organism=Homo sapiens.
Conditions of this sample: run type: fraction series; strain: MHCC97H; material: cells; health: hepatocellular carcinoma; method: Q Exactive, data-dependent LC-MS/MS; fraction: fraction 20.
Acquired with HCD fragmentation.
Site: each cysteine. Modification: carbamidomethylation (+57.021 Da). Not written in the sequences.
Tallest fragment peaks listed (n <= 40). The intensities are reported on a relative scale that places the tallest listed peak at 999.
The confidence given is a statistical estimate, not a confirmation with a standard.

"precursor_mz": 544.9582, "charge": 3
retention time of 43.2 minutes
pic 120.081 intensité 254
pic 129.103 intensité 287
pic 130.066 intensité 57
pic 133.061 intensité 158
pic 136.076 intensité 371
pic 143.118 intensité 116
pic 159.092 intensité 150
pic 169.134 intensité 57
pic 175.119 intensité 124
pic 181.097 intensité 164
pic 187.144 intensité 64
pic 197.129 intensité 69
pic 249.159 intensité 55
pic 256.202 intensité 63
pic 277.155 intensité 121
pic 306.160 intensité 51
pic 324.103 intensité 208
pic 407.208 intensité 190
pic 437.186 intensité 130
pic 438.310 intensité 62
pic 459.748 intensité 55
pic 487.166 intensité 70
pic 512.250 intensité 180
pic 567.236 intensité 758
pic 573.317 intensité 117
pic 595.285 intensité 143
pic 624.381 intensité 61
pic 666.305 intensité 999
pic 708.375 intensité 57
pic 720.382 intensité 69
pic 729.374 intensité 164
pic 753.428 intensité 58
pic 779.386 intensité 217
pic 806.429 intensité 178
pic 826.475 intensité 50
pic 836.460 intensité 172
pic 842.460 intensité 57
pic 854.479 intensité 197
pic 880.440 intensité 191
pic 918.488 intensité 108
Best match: KLPVWETIVCTMR [99%]
Precursor mass error: +0.0 ppm; Protein match: AH receptor-interacting protein (AIP, O00170); Protein positions: 69-81; Order not shown by the fragments: K1-V4
Peaks accounted for:
ion	m/z
y1	175.119
y2	306.160
y3	407.208
y4	567.236
y5	666.305
y6	779.386
y7	880.440
b4	438.310
b5	624.381
b6	753.428
b7	854.479
b7-H2O	836.460
int(PV-CO)	169.134
int(PV)	197.129
int(PVWE)	512.250
imm W	159.092
Further peaks fit a co-eluting peptide: YCYLLPTFAFAHK (3+, m/z 544.27): b2 324.103, b3 487.166, y5 573.317, y6 720.382, y8 918.488